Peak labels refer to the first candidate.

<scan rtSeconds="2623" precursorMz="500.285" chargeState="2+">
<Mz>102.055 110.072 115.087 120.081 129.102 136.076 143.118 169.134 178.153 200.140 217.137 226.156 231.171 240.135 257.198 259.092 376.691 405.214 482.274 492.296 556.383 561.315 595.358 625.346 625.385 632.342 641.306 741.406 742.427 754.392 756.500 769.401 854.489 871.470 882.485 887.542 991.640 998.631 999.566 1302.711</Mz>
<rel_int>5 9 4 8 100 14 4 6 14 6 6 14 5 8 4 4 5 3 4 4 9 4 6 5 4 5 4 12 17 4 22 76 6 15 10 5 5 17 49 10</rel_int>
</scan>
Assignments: y2 at 231.171; y5 at 482.274; y6 at 595.358; y7 at 742.427; y8 at 871.470; b3 at 405.214; b6 at 632.342; b7 at 769.401; b8 at 882.485; b2-H2O at 240.135; b7-NH3^2 at 376.691; a7 at 741.406; a8 at 854.489; parent at 999.566; imm E at 102.055; imm H at 110.072; imm F at 120.081
First choice: KEFLGGHIV
Assignment confidence: 0.99
Close rivals: none found
PTMs: none
Formula: C47H74N12O12
Calculated monoisotopic mass: 998.5549 Da
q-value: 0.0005
Protein match: Zinc finger protein 654 (ZNF654, Q8IZM8)
Residues: 552-560
Taxon: Homo sapiens
Order taken from the database: none

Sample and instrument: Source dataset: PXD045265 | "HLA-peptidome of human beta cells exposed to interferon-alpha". Species: Homo sapiens. Immunopeptidomics of the human ECN90 beta-cell line, resting or exposed to interferon-alpha, to see how the cytokine changes the HLA class I peptide repertoire. Only interferon-alpha-treated runs are present in this subset, with biological replicates split into odd and even HPLC fractions. No enzymatic digestion preceded the measurement of these peptides. The mass spectrometer was Q Exactive HF.